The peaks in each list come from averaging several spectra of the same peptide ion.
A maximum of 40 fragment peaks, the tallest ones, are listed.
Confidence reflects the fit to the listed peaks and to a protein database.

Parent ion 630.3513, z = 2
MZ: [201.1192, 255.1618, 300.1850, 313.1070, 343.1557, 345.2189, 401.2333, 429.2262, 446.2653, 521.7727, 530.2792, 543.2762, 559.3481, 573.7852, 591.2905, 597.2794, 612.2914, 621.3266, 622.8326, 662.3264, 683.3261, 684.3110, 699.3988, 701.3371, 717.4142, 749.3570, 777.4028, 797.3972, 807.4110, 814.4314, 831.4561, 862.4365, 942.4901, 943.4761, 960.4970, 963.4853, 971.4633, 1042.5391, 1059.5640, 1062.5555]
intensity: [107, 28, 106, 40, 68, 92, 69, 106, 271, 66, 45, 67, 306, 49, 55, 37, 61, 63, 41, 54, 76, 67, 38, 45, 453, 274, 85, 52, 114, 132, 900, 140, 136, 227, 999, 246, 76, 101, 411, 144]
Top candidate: SLVENSAITLGR (99%)
Mods: none; Elemental formula: C53H94N16O19; Residues the ladder does not order: S1-L2, S6-A7, L10-R12
Peak annotations: {"b2": 201.1192, "b3": 300.1850, "internal VEN": 343.1557, "y3": 345.2189, "a4": 401.2333, "b4": 429.2262, "y4": 446.2653, "y10-NH3++": 521.7727, "y5": 559.3481, "b6-H2O": 612.2914, "b7-H2O": 683.3261, "b7-NH3": 684.3110, "y7-H2O": 699.3988, "b7": 701.3371, "y7": 717.4142, "b8-NH3": 797.3972, "y8": 831.4561, "y9-H2O": 942.4901, "y9-NH3": 943.4761, "y9": 960.4970, "y10-NH3": 1042.5391, "y10": 1059.5640}

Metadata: Organism of origin: Zea mays. Fragmentation type: CID.